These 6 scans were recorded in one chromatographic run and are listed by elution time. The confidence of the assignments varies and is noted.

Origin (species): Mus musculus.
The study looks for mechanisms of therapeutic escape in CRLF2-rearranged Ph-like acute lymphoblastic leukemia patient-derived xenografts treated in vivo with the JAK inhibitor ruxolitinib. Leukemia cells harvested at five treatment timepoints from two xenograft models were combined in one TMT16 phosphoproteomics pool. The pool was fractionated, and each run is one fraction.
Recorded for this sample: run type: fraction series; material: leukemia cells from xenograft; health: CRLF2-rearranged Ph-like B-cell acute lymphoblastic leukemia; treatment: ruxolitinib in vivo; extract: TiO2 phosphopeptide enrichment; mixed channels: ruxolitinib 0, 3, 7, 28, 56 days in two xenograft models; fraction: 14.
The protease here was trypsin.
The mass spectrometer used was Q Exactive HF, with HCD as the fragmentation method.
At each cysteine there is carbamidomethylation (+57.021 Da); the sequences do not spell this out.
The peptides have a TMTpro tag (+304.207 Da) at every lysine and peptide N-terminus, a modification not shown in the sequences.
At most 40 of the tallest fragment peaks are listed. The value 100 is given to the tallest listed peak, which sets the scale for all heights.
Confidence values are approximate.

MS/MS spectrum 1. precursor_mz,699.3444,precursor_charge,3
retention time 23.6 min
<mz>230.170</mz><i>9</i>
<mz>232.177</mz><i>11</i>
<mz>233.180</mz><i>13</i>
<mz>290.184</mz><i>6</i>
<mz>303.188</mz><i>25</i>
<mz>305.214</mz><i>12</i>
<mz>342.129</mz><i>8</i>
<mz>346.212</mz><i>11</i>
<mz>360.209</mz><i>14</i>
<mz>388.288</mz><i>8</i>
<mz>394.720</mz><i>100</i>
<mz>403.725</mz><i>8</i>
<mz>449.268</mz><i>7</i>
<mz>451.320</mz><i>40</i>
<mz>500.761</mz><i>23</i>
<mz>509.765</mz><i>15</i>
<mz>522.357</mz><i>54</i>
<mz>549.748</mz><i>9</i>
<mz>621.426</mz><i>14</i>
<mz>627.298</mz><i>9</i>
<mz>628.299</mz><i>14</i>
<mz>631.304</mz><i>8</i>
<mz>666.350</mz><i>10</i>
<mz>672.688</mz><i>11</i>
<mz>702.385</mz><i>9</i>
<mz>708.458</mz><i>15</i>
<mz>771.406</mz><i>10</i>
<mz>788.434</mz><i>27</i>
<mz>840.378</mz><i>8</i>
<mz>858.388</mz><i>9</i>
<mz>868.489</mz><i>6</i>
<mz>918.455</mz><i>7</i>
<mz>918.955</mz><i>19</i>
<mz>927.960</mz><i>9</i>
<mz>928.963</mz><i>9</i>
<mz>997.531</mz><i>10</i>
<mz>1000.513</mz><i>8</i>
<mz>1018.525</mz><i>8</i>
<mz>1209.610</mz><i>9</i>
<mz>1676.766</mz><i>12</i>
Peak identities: 451.320 = y1 +K, 522.357 = y2 +A, 702.385 = b4-NH3, 666.350 = prec-H3PO4(3+), 305.214 = tag ion
Peptide matches:
1. ATQNPS(ph)TS(ph)PQPAK as its M+1 isotope (very weak, 20%)
2. ATQNPST(ph)S(ph)PQPAK as its M+1 isotope (very weak, 10%)
3. none of these (moderate, 70%)

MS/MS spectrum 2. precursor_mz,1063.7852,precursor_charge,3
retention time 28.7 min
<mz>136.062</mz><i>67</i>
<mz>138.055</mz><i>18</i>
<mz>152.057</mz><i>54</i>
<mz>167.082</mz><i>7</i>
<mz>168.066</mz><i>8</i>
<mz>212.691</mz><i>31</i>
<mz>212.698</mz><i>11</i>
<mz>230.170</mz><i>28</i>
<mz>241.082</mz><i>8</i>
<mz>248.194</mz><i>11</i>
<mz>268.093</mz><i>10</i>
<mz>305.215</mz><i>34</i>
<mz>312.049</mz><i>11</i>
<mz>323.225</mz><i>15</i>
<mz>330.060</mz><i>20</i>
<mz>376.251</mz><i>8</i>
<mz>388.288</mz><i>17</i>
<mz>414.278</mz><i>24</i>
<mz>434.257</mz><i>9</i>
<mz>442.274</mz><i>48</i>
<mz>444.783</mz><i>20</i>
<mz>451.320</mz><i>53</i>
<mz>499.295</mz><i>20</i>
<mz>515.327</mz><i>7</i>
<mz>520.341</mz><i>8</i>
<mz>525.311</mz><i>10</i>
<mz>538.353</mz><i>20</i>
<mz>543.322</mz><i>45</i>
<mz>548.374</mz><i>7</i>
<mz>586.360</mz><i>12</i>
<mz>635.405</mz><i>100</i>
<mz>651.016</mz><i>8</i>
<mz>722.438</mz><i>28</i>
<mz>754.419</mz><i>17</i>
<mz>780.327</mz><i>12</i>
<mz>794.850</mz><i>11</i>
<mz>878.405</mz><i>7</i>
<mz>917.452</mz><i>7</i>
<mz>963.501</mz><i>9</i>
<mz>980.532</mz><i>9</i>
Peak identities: 451.320 = y1 +K, 538.353 = y2 +S, 635.405 = y3 +P, 722.438 = y4 +S, 980.532 = y7 +GSN, 442.274 = b1 +H, 543.322 = b2 +T, 754.419 = b4 +PN, 520.341 = y2-H2O, 963.501 = y7-NH3, 525.311 = b2-H2O, 414.278 = a1, 515.327 = a2, 305.215 = tag ion
Peptide matches:
1. HTPNTS(ph)DNEGS(ph)DTEVCGSNSPSK as its M+1 isotope (very weak, 30%)
2. HTPNTS(ph)DNEGSDT(ph)EVCGSNSPSK as its M+1 isotope (very weak, 15%)
3. HTPNT(ph)S(ph)DNEGSDTEVCGSNSPSK as its M+1 isotope (very weak, 10%)
4. HTPNT(ph)SDNEGS(ph)DTEVCGSNSPSK as its M+1 isotope (very weak, 10%)
5. none of these (very weak, 35%)

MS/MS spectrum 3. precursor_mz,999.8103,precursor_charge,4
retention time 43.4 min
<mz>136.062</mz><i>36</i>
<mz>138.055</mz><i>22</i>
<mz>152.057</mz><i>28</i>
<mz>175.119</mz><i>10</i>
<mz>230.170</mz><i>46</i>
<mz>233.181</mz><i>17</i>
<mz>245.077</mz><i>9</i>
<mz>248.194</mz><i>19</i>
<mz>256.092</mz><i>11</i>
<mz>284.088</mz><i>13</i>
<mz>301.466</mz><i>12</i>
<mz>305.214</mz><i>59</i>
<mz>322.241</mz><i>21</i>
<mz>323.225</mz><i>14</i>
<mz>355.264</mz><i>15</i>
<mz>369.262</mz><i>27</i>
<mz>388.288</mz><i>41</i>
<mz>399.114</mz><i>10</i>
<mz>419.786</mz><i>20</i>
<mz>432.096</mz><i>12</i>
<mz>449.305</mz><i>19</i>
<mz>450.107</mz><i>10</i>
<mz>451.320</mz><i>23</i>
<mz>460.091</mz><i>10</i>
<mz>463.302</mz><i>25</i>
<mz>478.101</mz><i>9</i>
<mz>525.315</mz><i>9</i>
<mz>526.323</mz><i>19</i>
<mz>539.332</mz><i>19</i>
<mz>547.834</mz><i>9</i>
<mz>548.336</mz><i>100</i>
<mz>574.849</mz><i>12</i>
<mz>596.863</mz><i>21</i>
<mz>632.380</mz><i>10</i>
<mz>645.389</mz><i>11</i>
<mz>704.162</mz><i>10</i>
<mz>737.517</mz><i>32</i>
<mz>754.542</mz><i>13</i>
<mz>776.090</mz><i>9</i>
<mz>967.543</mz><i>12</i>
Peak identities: 451.320 = y1 +K, 967.543 = b12(2+), 305.214 = tag ion
Peptide matches:
1. IDQQQQQKVAASMPLSPAVQTEEAVGTVK as its M+2 isotope (very weak, 25%)
2. none of these (moderate, 75%)

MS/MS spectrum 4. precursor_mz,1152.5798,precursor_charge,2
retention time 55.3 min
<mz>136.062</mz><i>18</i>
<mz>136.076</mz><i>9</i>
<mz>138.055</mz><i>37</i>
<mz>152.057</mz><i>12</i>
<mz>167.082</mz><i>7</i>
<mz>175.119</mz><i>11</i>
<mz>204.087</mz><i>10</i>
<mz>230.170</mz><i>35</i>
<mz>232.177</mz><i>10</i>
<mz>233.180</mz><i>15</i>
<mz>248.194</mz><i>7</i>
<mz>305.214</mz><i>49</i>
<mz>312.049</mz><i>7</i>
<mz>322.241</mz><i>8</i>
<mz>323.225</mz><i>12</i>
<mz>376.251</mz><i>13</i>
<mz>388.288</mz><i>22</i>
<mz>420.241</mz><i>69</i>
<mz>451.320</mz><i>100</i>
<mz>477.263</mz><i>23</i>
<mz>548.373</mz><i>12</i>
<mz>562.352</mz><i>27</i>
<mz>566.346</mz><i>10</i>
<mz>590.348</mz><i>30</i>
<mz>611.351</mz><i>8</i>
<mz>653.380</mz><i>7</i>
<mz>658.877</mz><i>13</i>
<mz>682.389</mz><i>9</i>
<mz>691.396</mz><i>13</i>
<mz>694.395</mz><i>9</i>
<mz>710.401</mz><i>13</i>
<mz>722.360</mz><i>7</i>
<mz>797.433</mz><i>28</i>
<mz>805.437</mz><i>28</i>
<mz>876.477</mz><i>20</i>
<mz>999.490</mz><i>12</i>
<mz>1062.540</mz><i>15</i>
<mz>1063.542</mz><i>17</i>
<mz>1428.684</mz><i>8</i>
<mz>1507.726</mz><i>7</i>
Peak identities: 451.320 = y1 +K, 566.346 = y2 +D, 653.380 = y3 +S, 710.401 = y4 +G, 797.433 = y5 +S, 999.490 = y7 +SD, 420.241 = b1 +D, 477.263 = b2 +G, 590.348 = b3 +L, 691.396 = b4 +T, 805.437 = b5 +N, 876.477 = b6 +A, 1062.540 = b8 +GE, 562.352 = a3, 305.214 = tag ion, 1063.542 = b8 isotope
Peptide matches:
1. DGLTNAGELESDSGSDK as its M+1 isotope (very strong, 99%)
Mods: only the fixed ones | Calculated monoisotopic mass: 2302.1422 Da | Cleavages seen: 13 of 16 | Order taken from the database: G7-E8, L9-E10, S11-D12

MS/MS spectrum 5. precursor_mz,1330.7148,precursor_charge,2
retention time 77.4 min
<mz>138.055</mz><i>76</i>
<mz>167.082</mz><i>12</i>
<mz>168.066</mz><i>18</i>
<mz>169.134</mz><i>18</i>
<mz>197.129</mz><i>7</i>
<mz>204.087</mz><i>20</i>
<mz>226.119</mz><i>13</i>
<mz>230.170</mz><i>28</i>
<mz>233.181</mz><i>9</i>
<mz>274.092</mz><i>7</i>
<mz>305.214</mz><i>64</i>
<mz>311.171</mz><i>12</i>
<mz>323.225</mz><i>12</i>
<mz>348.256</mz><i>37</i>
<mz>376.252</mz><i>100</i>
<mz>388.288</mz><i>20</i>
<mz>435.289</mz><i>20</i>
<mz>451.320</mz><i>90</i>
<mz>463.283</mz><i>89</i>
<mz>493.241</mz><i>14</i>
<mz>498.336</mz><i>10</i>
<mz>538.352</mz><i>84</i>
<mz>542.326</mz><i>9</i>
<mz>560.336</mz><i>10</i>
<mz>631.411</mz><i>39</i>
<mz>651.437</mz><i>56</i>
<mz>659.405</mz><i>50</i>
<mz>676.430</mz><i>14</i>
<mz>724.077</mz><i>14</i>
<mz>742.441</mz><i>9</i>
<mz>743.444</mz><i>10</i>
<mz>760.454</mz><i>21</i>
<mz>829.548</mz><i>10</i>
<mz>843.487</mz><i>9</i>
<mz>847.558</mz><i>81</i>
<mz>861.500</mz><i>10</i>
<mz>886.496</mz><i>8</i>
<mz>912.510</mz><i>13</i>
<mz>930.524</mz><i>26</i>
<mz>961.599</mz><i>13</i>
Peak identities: 451.320 = y1 +K, 538.352 = y2 +S, 651.437 = y3 +L, 847.558 = y5 +PV, 961.599 = y6 +N, 376.252 = b1 +A, 463.283 = b2 +S, 560.336 = b3 +P, 659.405 = b4 +V, 760.454 = b5 +T, 861.500 = b6 +T, 829.548 = y5-H2O, 542.326 = b3-H2O, 742.441 = b5-H2O, 843.487 = b6-H2O, 930.524 = b7-H3PO4, 348.256 = a1, 435.289 = a2, 631.411 = a4, 169.134 = internal PV-CO, 197.129 = internal PV, 311.171 = internal NPV, 305.214 = tag ion, 743.444 = b5-H2O isotope
Peptide matches:
1. ASPVTTS(ph)PTAATTQNPVLSK as its M+1 isotope (strong, 85%)
2. none of these (very weak, 15%)
Mods: phosphorylation on S7 | Calculated monoisotopic mass: 2658.4127 Da | Cleavages seen: 11 of 19 | Order taken from the database: S7-Q14, P16-V17

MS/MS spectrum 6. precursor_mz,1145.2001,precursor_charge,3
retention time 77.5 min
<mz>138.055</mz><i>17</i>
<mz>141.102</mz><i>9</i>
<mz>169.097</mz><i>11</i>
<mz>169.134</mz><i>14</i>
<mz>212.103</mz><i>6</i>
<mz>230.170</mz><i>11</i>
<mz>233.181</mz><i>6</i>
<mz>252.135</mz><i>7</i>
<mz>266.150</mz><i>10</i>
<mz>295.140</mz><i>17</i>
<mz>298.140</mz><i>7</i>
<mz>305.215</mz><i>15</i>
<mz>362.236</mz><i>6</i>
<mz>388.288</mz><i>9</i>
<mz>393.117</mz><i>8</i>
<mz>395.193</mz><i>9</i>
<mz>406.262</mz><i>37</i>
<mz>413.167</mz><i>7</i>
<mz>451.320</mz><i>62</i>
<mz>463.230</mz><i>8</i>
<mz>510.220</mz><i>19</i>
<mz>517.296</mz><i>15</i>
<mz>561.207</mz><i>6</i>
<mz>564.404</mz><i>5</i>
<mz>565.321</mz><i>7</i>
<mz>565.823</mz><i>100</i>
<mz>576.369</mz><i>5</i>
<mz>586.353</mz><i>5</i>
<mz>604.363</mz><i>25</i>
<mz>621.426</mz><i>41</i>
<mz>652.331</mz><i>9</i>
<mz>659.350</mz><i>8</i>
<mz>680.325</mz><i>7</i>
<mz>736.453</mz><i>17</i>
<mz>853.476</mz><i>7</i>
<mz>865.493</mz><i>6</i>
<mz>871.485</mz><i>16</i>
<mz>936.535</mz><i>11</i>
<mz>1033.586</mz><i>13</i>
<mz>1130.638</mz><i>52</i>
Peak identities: 451.320 = y1 +K, 564.404 = y2 +I, 621.426 = y3 +G, 736.453 = y4 +D, 865.493 = y5 +E, 936.535 = y6 +A, 1033.586 = y7 +P, 517.296 = y7(2+), 1130.638 = y8 +P, 565.823 = y8(2+), 406.262 = b1 +T, 604.363 = b3 +PT, 586.353 = b3-H2O, 871.485 = b6-H3PO4, 576.369 = a3, 141.102 = internal PA-CO, 169.097 = internal PA, 212.103 = internal PN, 266.150 = internal PAP, 298.140 = internal PAE, 393.117 = internal PNT(ph), 395.193 = internal PPAE, 413.167 = internal PAED, 510.220 = internal PPAED, 561.207 = internal PNT(ph)PA, 305.215 = tag ion
Peptide matches:
1. TPTPST(ph)PGDT(ph)QPNT(ph)PAPVPPAEDGIK (weak, 60%)
2. TPTPS(ph)TPGDT(ph)QPNT(ph)PAPVPPAEDGIK (very weak, 25%)
3. none of these (very weak, 15%)